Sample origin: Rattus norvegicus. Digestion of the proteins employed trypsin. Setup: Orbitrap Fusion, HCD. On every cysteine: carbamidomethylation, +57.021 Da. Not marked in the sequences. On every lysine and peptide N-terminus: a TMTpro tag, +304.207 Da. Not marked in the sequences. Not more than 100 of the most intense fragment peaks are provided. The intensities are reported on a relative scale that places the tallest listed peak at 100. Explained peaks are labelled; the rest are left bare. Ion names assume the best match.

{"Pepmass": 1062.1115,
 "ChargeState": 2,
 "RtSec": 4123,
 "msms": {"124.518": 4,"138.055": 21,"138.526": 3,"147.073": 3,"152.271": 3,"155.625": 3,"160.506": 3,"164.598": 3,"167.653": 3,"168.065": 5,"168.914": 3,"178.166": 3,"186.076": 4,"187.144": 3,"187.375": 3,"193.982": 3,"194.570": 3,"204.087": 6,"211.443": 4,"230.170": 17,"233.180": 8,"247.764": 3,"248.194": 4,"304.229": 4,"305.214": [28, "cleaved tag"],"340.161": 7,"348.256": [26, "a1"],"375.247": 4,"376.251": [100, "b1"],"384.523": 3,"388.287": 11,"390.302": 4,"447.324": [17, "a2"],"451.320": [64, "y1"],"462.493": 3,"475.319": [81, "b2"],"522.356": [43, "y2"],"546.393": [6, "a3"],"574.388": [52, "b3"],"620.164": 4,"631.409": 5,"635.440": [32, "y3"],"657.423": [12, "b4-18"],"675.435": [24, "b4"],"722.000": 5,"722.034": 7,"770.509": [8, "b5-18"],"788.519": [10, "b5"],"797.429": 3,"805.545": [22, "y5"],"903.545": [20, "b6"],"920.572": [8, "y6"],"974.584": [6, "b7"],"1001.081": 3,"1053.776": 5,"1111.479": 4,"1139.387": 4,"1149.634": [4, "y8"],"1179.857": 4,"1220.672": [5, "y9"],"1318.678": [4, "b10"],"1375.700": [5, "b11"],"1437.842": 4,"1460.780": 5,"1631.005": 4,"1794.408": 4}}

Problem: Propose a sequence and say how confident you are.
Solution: AVVTLDANDDGILAK [confident]

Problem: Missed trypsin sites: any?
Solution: None present.

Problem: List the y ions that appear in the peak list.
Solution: y1, y2, y3, y5, y6, y8 and y9.

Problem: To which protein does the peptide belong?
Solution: Dihydrolipoamide acetyltransferase component of pyruvate dehydrogenase complex (LOC311254, A6HNQ4), residues 98 to 112 (not unique: other genes encoding it, 1).

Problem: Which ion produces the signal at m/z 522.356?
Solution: The peak at m/z 522.356 belongs to y2, i.e. the last 2 residues (AK), charge 1+.